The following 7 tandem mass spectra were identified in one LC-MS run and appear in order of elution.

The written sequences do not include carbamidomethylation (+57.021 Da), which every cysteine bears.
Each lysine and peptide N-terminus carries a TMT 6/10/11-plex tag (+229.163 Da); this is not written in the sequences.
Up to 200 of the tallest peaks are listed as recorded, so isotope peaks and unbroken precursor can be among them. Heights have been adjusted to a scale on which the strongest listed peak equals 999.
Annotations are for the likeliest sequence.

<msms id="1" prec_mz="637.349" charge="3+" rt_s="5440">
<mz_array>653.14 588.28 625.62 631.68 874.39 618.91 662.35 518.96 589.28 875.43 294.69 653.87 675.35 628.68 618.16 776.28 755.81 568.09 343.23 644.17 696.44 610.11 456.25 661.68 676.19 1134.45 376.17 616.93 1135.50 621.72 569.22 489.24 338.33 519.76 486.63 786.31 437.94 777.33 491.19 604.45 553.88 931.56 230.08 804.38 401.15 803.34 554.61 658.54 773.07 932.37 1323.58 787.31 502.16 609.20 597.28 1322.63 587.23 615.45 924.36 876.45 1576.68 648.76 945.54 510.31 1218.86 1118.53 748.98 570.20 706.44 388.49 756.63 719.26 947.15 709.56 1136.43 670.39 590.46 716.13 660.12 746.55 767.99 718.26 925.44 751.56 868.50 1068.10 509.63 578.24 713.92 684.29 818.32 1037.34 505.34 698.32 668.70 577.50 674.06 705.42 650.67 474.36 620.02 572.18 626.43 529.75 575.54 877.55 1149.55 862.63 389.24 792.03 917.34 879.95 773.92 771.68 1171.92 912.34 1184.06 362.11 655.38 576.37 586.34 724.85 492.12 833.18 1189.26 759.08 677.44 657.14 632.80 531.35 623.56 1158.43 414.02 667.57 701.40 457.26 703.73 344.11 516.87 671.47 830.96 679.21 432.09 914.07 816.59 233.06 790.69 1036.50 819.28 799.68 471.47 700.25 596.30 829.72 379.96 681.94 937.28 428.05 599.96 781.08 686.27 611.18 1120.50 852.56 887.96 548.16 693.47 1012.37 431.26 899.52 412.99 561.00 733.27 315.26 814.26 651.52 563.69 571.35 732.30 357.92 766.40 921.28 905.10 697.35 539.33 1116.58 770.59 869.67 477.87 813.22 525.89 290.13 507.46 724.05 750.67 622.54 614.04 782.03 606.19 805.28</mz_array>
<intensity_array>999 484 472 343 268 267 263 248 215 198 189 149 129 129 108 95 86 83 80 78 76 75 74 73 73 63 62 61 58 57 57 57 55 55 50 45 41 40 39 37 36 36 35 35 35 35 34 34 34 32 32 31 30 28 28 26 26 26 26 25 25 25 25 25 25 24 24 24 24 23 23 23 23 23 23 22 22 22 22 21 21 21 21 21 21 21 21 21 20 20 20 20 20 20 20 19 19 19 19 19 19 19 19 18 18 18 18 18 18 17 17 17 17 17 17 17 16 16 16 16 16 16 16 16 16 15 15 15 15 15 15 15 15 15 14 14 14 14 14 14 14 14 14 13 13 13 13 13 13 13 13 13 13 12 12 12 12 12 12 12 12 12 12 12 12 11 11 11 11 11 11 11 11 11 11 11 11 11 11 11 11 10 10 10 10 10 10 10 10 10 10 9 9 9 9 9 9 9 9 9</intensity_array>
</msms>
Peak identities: y1 at 376.17 | y2 at 491.19 | y3 at 588.28 | y3^2 at 294.69 | y4 at 675.35 | y5 at 776.28 | y7^2 at 518.96 | y9^2 at 618.91 | b1 at 343.23 | b5 at 803.34 | b6 at 874.39 | b8 at 1134.45 | b8^2 at 568.09 | b9^2 at 618.16 | b10 at 1322.63 | b10-18^2 at 653.14 | p-18^3 at 631.68 | y2+i at 492.12 | y3+i at 589.28 | y4+i at 676.19 | y5+i at 777.33
Assignment: IYAPEAPYTSPDK
Probability correct: 99%
Next best: nothing close

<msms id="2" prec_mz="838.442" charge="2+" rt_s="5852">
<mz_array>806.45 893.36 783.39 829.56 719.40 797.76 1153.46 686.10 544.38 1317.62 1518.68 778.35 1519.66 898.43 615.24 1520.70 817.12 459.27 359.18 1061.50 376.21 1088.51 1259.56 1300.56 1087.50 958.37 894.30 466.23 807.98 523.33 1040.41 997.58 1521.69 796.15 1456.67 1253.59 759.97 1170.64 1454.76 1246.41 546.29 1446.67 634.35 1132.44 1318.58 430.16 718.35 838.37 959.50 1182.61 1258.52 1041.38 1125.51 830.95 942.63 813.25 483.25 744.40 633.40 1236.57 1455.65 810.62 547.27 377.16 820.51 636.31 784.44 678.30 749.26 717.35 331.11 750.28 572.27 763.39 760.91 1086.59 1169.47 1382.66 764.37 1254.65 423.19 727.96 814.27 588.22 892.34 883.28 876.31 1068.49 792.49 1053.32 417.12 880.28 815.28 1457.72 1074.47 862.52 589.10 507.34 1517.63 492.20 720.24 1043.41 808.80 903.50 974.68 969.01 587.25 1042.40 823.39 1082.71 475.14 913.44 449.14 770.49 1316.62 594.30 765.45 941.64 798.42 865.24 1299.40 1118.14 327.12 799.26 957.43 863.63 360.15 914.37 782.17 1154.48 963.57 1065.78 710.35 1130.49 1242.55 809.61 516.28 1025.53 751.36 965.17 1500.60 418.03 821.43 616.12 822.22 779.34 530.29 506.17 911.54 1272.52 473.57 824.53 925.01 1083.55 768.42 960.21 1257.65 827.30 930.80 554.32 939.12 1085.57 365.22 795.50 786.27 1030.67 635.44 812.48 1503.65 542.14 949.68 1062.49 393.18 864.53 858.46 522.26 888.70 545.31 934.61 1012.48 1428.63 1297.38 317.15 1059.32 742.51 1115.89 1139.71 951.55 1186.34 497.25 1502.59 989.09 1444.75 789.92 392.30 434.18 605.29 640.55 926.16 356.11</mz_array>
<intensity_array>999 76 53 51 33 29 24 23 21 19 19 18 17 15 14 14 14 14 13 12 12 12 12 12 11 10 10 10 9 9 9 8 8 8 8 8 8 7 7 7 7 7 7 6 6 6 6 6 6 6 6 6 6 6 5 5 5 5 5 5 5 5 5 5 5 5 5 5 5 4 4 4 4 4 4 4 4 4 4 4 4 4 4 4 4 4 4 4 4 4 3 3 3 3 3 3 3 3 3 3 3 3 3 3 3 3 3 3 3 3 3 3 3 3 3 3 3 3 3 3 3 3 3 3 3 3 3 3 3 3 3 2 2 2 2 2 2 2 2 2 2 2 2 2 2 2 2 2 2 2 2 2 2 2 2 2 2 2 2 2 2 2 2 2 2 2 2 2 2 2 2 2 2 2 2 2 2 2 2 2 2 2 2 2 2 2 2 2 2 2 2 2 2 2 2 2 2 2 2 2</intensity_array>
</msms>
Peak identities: y4 at 783.39 | b3 at 544.38 | b6 at 893.36 | b8 at 1153.46 | p-18^2 at 829.56 | b3+i at 545.31 | y4+i at 784.44 | b6+i at 894.30 | b8+i at 1154.48
Assignment: EANAYDFIM(ox)K
Probability correct: 99%
Next best: nothing close

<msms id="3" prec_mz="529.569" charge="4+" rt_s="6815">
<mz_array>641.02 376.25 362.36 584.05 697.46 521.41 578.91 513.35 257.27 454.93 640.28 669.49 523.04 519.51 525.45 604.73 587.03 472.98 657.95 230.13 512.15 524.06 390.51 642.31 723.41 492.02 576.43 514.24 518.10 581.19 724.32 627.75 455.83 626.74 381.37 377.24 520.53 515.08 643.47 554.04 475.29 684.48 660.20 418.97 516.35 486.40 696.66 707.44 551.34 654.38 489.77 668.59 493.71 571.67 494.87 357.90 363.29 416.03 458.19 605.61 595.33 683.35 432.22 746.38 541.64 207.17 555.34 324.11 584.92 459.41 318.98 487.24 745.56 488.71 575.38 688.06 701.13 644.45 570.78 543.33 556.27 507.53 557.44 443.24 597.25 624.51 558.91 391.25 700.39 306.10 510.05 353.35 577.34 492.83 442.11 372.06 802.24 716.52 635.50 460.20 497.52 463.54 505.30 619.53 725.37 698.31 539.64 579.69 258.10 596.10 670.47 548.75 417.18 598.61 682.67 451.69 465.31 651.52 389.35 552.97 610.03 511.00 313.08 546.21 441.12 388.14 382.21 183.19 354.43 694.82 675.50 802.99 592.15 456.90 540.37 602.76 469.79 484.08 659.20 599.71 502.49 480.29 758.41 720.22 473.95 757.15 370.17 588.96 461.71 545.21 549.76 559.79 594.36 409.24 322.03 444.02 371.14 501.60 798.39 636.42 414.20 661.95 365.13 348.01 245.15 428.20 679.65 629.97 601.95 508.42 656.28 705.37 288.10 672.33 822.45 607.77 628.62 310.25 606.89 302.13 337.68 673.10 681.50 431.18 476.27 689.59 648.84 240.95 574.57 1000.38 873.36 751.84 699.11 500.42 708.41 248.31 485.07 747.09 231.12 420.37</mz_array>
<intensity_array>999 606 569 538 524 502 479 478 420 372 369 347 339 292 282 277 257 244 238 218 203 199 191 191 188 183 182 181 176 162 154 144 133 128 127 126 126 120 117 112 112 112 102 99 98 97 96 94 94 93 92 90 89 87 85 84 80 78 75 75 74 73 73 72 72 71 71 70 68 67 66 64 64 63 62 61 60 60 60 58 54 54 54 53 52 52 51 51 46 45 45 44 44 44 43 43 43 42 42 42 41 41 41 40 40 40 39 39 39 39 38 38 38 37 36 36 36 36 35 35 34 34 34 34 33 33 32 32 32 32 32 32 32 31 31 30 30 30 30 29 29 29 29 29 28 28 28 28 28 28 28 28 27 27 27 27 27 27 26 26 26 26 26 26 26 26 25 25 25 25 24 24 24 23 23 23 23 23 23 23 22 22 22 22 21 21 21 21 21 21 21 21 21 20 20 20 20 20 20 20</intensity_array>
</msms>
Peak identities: y1 at 376.25 | y2 at 513.35 | y2^2 at 257.27 | y4 at 723.41 | y4^2 at 362.36 | y5^2 at 418.97 | y6^2 at 475.29 | y8^2 at 604.73 | y11^3 at 521.41 | b3 at 555.34 | b4 at 642.31 | b5^2 at 390.51 | b6^2 at 454.93 | b7^2 at 519.51 | b8^2 at 584.05 | b9^2 at 640.28 | y1+i at 377.24 | y2+i at 514.24
Assignment: LVISHEEELIPLHK
Probability correct: 99%
Next best: nothing close

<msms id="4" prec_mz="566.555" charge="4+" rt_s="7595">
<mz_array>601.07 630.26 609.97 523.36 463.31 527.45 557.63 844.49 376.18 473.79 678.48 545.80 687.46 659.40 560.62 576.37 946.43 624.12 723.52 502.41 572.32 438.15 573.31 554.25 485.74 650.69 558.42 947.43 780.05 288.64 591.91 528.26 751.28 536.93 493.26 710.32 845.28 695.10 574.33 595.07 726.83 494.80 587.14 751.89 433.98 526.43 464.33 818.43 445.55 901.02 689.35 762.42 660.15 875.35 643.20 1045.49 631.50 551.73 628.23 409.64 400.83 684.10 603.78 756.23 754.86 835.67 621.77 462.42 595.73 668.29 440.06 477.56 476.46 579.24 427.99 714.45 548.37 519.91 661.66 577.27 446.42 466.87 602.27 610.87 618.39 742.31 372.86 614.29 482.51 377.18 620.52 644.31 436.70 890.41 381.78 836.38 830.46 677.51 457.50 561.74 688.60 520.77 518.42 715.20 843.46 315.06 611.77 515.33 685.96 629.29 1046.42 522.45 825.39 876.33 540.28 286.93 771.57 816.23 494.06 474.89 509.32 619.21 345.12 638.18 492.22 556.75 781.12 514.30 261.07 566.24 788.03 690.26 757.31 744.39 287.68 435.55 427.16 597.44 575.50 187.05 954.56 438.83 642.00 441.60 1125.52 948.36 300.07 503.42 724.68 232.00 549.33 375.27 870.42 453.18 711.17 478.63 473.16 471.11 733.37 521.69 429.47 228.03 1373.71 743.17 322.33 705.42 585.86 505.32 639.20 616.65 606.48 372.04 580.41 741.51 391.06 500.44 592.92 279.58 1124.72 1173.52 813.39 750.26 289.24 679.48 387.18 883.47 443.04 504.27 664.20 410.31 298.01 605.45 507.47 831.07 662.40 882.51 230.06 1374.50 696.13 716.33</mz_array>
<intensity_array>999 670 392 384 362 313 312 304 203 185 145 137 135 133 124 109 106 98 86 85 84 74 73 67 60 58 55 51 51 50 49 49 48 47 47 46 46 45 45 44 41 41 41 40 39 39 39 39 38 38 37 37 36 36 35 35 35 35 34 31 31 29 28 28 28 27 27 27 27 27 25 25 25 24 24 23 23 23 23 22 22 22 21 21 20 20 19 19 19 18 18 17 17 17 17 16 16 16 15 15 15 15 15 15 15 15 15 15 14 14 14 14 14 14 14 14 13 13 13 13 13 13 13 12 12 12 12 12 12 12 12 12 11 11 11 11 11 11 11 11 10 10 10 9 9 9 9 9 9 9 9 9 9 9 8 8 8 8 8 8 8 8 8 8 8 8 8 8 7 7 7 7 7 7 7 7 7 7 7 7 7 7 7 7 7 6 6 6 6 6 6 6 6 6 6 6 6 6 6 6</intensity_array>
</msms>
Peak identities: y1 at 376.18 | y2 at 463.31 | y3 at 576.37 | y5 at 762.42 | y7^2 at 502.41 | y8^2 at 545.80 | y9^2 at 609.97 | y10^2 at 659.40 | y11^2 at 695.10 | y12^2 at 723.52 | b4 at 689.35 | b5 at 818.43 | b6 at 875.35 | b7 at 946.43 | b7^2 at 473.79 | b8 at 1045.49 | b8^2 at 523.36 | b14^2 at 844.49 | b11-18^2 at 678.48 | b11^2 or y4-18 at 687.46 | y1+i at 377.18 | y2+i at 464.33 | y3+i at 577.27 | b4+i at 690.26 | b6+i at 876.33 | b7+i at 947.43 | b8+i at 1046.42
Assignment: QAEMEGAVQSIQGELSK
Probability correct: 99%
Next best: nothing close

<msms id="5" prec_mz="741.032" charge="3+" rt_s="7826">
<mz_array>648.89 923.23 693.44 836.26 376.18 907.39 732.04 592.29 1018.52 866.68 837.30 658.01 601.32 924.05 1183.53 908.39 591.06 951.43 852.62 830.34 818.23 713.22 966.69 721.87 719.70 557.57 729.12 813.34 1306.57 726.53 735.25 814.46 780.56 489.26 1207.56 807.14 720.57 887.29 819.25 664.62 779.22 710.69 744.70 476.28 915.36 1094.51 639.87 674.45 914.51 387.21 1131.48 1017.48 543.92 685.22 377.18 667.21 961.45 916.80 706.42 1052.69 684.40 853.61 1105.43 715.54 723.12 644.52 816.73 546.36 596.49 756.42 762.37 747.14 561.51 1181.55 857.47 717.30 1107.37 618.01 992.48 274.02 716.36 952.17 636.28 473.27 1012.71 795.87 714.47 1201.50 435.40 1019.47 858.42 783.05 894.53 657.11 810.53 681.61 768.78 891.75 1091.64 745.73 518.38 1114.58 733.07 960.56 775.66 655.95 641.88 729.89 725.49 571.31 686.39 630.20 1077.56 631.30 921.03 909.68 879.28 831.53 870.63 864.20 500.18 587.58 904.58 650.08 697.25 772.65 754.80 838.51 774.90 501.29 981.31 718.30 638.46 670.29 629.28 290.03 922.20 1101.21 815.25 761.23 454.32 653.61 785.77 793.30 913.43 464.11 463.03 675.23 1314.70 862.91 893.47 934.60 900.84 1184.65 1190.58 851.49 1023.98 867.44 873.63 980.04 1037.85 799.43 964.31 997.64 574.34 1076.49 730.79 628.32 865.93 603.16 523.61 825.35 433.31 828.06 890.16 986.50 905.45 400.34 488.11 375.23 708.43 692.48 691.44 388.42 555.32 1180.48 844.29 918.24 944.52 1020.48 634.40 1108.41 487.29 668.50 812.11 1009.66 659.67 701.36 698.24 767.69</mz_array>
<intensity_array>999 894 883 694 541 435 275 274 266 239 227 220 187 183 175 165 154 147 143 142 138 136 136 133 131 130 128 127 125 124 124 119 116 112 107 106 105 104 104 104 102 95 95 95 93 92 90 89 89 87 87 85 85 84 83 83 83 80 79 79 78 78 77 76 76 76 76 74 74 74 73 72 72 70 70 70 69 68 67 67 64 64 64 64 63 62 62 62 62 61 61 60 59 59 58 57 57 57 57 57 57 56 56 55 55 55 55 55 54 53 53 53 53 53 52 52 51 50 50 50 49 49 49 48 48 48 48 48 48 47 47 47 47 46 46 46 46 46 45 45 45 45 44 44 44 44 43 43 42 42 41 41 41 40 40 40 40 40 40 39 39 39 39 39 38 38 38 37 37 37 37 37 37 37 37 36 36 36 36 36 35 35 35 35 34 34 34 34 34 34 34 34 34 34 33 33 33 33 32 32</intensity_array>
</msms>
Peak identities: y2 at 290.03 | y6 at 779.22 | y7 at 836.26 | y8 at 907.39 | y10 at 1107.37 | y12^2 at 664.62 | b3 at 487.29 | b7 at 951.43 | b8 at 1114.58 | b9 at 1201.50 | b9^2 at 601.32 | b10 at 1314.70 | b10^2 at 658.01 | b11^2 at 693.44 | b12^2 at 721.87 | b14^2 at 852.62 | b16^2 at 966.69 | y7-18 at 818.23 | b9-18 at 1183.53 | b9-18^2 at 592.29 | b10-18^2 at 648.89 | p-18^3 at 735.25 | y7+i at 837.30 | y8+i at 908.39 | y10+i at 1108.41 | b9-18+i at 1184.65
Assignment: GISPYFGYSIAGNM(ox)DLDR
Probability correct: 90%
Next best: nothing close

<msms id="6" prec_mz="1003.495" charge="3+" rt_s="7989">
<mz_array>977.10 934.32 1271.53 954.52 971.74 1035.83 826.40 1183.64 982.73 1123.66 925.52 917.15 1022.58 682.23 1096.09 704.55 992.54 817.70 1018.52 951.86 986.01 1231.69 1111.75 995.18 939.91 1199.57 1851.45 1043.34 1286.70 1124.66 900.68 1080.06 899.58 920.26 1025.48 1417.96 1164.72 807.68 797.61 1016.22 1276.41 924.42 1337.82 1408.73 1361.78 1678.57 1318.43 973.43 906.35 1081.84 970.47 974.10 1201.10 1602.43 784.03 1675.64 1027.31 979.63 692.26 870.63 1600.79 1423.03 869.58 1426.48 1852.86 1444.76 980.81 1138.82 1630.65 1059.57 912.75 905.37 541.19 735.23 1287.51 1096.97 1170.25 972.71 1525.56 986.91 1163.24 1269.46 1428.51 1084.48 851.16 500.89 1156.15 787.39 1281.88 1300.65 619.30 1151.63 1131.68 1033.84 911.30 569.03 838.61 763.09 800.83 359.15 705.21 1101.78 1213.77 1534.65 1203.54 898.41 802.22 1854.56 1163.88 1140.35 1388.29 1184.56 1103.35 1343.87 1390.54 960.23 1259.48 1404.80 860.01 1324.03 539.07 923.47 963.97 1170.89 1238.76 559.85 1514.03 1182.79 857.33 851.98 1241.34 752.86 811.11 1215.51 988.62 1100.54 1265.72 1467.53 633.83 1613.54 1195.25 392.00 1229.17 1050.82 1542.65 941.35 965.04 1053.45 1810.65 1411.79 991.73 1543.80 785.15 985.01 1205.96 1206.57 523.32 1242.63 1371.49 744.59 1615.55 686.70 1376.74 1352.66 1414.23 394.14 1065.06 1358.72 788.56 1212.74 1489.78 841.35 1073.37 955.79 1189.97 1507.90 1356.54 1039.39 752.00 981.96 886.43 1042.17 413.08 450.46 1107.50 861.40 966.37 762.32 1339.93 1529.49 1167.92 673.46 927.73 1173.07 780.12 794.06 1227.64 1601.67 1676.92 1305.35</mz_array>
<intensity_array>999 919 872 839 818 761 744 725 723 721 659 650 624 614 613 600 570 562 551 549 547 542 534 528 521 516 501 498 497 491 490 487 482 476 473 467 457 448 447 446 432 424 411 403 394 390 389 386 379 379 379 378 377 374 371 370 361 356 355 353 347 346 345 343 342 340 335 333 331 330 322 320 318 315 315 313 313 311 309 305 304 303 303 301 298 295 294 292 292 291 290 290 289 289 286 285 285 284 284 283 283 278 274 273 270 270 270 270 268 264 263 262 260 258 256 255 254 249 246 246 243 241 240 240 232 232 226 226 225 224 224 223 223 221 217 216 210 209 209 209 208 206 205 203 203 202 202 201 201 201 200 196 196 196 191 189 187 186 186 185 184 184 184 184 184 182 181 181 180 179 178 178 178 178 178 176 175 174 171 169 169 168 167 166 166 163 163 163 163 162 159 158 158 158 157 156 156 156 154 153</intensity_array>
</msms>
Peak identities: y6 at 682.23 | y8 at 924.42 | y9 at 1039.39 | y11 at 1271.53 | y12 at 1408.73 | y15^2 at 905.37 | y17^2 at 991.73 | b1 at 359.15 | b4 at 673.46 | b6 at 899.58 | b7 at 970.47 | b9 at 1084.48 | b10 at 1199.57 | b12^2 at 744.59 | b13 at 1600.79 | b13^2 at 800.83 | b14^2 at 869.58 | b15^2 at 920.26 | b17^2 at 1043.34 | b24^2 at 1417.96 | b13+i at 1601.67
Assignment: ENSLILAGGDCQLHTMDLETGTFTR
Probability correct: 99%
Next best: nothing close

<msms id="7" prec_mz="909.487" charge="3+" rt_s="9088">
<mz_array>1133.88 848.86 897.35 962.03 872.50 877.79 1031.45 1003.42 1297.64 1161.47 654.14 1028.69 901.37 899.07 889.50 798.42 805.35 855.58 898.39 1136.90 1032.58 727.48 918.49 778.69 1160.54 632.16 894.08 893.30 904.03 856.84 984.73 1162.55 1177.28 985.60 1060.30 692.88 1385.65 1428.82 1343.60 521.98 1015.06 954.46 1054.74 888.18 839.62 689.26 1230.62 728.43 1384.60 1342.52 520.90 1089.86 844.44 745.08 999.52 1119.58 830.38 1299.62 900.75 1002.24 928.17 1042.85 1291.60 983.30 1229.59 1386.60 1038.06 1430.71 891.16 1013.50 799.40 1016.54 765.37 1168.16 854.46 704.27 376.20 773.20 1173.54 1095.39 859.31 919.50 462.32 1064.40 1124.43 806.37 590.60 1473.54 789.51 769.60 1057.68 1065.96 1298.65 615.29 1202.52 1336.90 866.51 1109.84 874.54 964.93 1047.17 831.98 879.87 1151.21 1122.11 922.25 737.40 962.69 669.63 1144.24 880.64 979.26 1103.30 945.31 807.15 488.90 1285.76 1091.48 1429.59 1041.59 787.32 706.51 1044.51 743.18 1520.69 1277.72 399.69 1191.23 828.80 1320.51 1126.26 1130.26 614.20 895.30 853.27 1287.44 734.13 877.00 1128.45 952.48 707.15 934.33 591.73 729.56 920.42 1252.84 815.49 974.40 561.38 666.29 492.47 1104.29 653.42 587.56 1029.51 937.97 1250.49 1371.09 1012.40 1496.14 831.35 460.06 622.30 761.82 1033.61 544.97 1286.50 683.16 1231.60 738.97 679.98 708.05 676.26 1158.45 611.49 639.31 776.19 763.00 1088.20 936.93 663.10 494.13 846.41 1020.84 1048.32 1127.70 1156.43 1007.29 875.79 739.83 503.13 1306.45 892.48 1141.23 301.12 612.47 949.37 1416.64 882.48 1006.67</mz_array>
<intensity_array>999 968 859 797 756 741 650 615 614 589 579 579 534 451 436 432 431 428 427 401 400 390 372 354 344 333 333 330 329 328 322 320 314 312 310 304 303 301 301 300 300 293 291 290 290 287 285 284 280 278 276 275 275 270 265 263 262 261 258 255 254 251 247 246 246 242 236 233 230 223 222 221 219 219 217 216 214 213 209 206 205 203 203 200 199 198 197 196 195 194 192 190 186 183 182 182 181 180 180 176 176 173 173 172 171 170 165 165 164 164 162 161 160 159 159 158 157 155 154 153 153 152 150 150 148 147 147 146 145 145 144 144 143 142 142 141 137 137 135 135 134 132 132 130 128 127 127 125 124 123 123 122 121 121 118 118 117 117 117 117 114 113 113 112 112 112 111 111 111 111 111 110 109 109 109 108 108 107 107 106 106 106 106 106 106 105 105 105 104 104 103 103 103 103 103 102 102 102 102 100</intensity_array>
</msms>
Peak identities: y6 at 704.27 | y7 at 805.35 | y8 at 918.49 | y9 at 1031.45 | y10 at 1160.54 | y11 at 1297.64 | y12 at 1384.60 | y12^2 at 692.88 | y18^2 at 964.93 | b1 at 301.12 | b4 at 614.20 | b5 at 727.48 | b6 at 798.42 | b7 at 855.58 | b9 at 1041.59 | b11 at 1229.59 | b12 at 1342.52 | b15^2 at 848.86 | y4 or y12^3 at 462.32 | b6+i at 799.40 | y7+i at 806.37 | y8+i at 919.50 | y9+i at 1032.58 | y11+i at 1298.65 | y12+i at 1385.65
Assignment: AQNAIAGEGMGISHELITLEISSR
Probability correct: 99%
Next best: nothing close

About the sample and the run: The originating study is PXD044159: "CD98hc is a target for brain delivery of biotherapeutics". Sample origin: Homo sapiens. The study engineers an Fc-based transport vehicle binding CD98hc (SLC3A2) to carry antibodies across the blood-brain barrier, and characterises its kinetics and biodistribution in knock-in mice and cynomolgus monkeys. These runs are TMT-multiplexed proteomics of isolated brain vessels (capillaries), likely used to profile membrane transporter targets such as CD98hc at the blood-brain barrier. The runs are two TMT sets, each split into 8 high-pH fractions. Digestion of the proteins employed trypsin. These are CID spectra acquired on Orbitrap Fusion. Fragment tolerance: 0.5 m/z.